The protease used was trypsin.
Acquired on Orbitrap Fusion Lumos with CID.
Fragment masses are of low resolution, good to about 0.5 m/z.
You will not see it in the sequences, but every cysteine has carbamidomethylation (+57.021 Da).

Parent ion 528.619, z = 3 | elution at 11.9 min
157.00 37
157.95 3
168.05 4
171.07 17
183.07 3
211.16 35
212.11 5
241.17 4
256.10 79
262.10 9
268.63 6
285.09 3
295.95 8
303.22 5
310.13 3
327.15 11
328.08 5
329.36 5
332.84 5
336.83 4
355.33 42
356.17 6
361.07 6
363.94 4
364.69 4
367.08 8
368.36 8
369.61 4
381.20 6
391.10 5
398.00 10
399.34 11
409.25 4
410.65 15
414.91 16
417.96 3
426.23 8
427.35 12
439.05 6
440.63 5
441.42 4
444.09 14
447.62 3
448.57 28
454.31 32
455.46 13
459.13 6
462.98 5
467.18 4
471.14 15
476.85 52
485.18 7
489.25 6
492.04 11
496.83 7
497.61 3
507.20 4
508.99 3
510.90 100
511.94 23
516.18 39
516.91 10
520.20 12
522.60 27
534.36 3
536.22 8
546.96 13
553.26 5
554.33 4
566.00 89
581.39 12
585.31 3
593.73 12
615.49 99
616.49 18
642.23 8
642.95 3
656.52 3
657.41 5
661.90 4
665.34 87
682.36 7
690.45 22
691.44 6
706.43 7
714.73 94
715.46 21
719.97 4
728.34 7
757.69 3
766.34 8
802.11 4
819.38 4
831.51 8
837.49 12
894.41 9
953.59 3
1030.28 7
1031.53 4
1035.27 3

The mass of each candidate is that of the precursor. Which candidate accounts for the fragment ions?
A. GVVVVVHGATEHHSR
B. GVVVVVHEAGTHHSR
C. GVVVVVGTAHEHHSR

The answer is A.

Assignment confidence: almost certain
Explained peaks: 262.10 is y2, 399.34 is y3, 536.22 is y4, 665.34 is y5, 766.34 is y6, 837.49 is y7, 894.41 is y8, 516.18 is y9^2, 566.00 is y10^2, 615.49 is y11^2, 714.73 is y13^2, 476.85 is y13^3, 256.10 is b3, 355.33 is b4, 454.31 is b5, 690.45 is b7, 593.73 is b12^2, 661.90 is b13^2, 381.20 is y3-H2O, 157.00 is b2 or y1-H2O, 522.60 is prec-H2O^3, 356.17 is b4 13C, 455.46 is b5 13C, 691.44 is b7 13C